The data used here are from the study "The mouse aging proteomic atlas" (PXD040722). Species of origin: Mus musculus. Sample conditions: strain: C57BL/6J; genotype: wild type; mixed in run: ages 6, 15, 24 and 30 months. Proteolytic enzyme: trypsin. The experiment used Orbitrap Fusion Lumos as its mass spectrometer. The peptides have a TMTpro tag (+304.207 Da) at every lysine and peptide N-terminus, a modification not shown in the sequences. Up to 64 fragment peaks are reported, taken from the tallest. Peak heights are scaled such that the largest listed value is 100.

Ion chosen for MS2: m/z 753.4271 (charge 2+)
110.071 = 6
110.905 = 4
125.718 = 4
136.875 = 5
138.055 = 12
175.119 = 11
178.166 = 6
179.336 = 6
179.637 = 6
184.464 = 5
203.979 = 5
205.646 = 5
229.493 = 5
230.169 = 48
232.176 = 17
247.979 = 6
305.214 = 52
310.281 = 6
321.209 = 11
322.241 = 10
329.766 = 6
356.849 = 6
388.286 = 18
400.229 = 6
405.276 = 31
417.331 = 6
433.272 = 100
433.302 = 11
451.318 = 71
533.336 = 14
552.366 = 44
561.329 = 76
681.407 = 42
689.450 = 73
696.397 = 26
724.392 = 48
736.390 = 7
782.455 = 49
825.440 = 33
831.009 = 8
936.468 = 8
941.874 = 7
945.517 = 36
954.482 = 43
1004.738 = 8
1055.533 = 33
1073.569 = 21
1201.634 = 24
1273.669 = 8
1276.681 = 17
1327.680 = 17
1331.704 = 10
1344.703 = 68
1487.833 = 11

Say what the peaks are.
451.318 → y1
552.366 → y2
681.407 → y3
782.455 → y4
945.517 → y5
1073.569 → y6
433.272 → b1
561.329 → b2
724.392 → b3
825.440 → b4
954.482 → b5
1055.533 → b6
936.468 → b5-H2O
405.276 → a1
533.336 → a2
696.397 → a3
305.214 → cleaved tag

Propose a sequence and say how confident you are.
QQYTETK
Estimated probability: 0.99

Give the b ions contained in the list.
b1, b2, b3, b4, b5 and b6.